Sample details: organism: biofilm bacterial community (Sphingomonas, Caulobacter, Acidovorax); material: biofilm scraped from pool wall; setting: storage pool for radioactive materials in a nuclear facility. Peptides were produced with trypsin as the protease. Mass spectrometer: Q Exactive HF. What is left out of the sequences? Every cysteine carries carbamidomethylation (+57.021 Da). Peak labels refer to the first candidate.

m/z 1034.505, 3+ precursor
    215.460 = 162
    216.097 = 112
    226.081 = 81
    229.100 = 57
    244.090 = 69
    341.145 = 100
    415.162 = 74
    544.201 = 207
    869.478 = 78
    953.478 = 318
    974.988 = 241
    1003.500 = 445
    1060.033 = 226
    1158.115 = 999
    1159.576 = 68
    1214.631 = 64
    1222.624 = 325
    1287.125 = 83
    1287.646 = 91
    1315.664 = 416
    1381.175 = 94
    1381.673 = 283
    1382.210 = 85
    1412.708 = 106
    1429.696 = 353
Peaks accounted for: y8 869.478, y14 1412.708, y19^2 974.988, y20^2 +G 1003.500, y21^2 +L 1060.033, y23^2 +PV 1158.115, y24^2 +E 1222.624, y25^2 +E 1287.125, y26^2 +G 1315.664, y27^2 +M 1381.175, y28^2 +P 1429.696, b2 +NE 244.090, b3 +P 341.145, b2-H2O 226.081, a2 216.097, int(PM) 229.100, int(EPMG) 415.162, int(PMGEE) 544.201, y27^2+i 1381.673
Proposed peptides:
- NEPMGEEPVLGPARPDSGAQAEQIGERPVA, highly likely
Mods: none
Elemental formula: C130H209N39O47S
Intensity explained: 85%
Backbone bonds with an ion: 11 of 29
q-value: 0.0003
Measured neutral mass: 3100.493 Da
Order not shown by the fragments: N1-E2, P8-V9, P12-D16, S17-E22, Q23-A30